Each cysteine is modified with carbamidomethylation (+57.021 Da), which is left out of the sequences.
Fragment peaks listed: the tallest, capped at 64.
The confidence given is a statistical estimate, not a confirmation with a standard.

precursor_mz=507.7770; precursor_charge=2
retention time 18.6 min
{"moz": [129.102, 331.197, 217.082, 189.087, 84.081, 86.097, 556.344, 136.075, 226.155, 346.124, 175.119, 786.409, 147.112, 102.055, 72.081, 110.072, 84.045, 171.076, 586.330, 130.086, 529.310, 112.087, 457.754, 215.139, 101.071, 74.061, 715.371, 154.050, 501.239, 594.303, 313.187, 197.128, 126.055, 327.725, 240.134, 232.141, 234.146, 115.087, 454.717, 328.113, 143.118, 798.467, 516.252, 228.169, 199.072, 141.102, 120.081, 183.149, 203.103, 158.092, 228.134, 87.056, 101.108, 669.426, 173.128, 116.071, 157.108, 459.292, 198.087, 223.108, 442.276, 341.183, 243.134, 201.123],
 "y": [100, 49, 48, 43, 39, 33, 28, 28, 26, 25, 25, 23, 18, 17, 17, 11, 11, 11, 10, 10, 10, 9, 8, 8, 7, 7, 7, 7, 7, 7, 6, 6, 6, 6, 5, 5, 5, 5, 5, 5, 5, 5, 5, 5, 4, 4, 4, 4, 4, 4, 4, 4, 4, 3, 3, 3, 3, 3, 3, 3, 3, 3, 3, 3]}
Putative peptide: SEEIPKPSK (firm, 99%)
Chemical formula: C44H75N11O16 | Theoretical neutral mass: 1013.5393 Da | Explained intensity: 58% | Backbone bonds with an ion: 7 of 8 | Protein match: Pirin (PIR, O00625) | Organism: Homo sapiens | Measured neutral mass: 1013.539 Da
Fragment matches:
129.102	y1-H2O
331.197	y3
217.082	b2
189.087	a2
84.081	Imm-K-NH3
86.097	Imm-L/I
556.344	y5
346.124	b3
147.112	y1
102.055	Imm-E
84.045	Imm-E-H2O
130.086	y1-NH3
313.187	y3-H2O
234.146	y2
328.113	b3-H2O
798.467	y7
199.072	b2-H2O
101.108	Imm-K
669.426	y6
459.292	y4

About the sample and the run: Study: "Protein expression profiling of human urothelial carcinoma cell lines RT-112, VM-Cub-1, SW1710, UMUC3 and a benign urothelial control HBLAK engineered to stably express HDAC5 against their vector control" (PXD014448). Organism of origin: Homo sapiens. Conditions of this sample: strain: RT-112; material: cultured cells; genotype: HDAC5 overexpression (lentiviral); health: urothelial carcinoma; medium: DMEM GlutaMAX with 10% fetal calf serum. The protein sample was treated with trypsin for digestion. The mass spectrometer used was Q Exactive, with HCD as the fragmentation method.